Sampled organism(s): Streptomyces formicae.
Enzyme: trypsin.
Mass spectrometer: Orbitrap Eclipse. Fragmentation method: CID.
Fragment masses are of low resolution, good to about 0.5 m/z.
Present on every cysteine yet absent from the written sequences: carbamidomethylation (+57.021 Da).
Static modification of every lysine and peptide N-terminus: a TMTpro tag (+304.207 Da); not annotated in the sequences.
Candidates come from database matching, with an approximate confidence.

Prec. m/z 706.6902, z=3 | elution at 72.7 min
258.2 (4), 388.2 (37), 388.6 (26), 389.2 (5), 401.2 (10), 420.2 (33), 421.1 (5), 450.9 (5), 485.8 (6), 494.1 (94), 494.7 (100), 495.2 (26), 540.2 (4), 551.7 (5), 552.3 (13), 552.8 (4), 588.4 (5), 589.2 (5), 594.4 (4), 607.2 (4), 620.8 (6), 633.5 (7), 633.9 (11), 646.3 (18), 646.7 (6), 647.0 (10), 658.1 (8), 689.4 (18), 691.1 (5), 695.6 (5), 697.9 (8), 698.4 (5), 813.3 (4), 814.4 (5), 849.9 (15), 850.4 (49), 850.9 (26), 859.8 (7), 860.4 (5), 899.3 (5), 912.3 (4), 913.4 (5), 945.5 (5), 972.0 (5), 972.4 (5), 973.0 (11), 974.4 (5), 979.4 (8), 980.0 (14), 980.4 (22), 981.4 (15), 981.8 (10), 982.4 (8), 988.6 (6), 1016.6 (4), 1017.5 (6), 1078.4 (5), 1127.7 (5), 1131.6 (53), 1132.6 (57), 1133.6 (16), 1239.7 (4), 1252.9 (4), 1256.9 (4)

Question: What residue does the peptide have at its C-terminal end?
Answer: Arginine (R).

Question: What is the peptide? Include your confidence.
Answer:
1) DPALWEDPDAFRPER (0.99)

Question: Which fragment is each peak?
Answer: 388.2 [y6++], 401.2 [y3], 420.2 [b1], 421.1 [b1 M+1], 494.7 [y8++], 551.7 [y9++], 588.4 [b3], 849.9 [y14++], 850.9 [b12-NH3++ or b12-H2O++], 973.0 [b14++], 1016.6 [b6], 1131.6 [b7]

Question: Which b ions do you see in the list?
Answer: b1, b3, b6, b7 and b14.

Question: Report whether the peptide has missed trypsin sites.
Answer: Zero.

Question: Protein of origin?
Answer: Cytochrome P450 (KY5_6246, A0A291QIF7), residues 266 to 280.

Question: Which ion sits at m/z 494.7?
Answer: The signal at m/z 494.7 corresponds to y8++, namely the last 8 residues (PDAFRPER), charge 2+.